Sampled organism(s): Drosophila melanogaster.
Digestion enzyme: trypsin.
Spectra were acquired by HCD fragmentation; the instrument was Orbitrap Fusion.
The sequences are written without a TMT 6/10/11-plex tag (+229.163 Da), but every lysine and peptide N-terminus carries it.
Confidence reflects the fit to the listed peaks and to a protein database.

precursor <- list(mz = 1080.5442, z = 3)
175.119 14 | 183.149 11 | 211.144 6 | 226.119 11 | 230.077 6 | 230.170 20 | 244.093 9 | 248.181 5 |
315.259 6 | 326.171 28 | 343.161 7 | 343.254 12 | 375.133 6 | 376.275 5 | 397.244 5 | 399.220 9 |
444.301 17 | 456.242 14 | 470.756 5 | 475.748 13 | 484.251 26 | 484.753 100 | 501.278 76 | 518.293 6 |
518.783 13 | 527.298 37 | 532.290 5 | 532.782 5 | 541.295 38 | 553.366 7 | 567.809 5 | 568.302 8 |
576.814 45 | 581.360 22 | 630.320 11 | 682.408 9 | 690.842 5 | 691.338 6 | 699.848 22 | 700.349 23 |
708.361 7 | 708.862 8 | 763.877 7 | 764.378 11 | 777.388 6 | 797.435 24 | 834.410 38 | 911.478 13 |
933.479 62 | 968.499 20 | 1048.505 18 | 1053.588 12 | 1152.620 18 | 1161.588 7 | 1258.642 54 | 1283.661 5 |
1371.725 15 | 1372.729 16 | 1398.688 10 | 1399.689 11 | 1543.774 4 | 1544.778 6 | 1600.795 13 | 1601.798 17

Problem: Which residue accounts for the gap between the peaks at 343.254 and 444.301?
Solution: The spacing of 101.047 matches threonine (T), whose residue mass is 101.048.

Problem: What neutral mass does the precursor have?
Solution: 3238.611 Da [(m/z − 1.00728) × 3].

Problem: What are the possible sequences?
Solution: LTHTDNGLAMDQLGGDLPLDVGFEPQTR
Assignment confidence: 0.99

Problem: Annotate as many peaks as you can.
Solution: 175.119 y1; 183.149 internal-LP-CO; 211.144 internal-LP; 226.119 internal-PQ; 230.077 internal-DN; 230.170 cleaved tag; 244.093 internal-DQ; 315.259 a1; 326.171 internal-DLP; 343.161 internal-LGGD; 343.254 b1; 375.133 internal-MDQ; 399.220 b5++; 444.301 b2; 456.242 b6++; 475.748 b7-H2O++; 484.251 y4-NH3; 484.753 b7++; 501.278 y4; 532.290 b8-H2O++; 532.782 b8-NH3++; 541.295 b8++; 553.366 a3; 567.809 b9-H2O++; 568.302 b9-NH3++; 576.814 b9++; 581.360 b3; 630.320 y5; 682.408 b4; 690.842 b11-H2O++; 691.338 b11-NH3++; 699.848 b11++; 700.349 b11++ isotope; 763.877 b12++; 764.378 b12++ isotope; 777.388 y6; 797.435 b5; 834.410 y7; 911.478 b6; 933.479 y8; 968.499 b7; 1048.505 y9; 1152.620 b9; 1161.588 y10; 1258.642 y11; 1283.661 b10; 1371.725 y12; 1372.729 y12 isotope; 1398.688 b11; 1399.689 b11 isotope; 1543.774 y14; 1544.778 y14 isotope; 1600.795 y15; 1601.798 y15 isotope

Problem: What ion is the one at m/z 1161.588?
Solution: m/z 1161.588 = y10; the last 10 residues (LDVGFEPQTR), charge 1+.

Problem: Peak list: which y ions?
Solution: y1, y4, y5, y6, y7, y8, y9, y10, y11, y12, y14 and y15.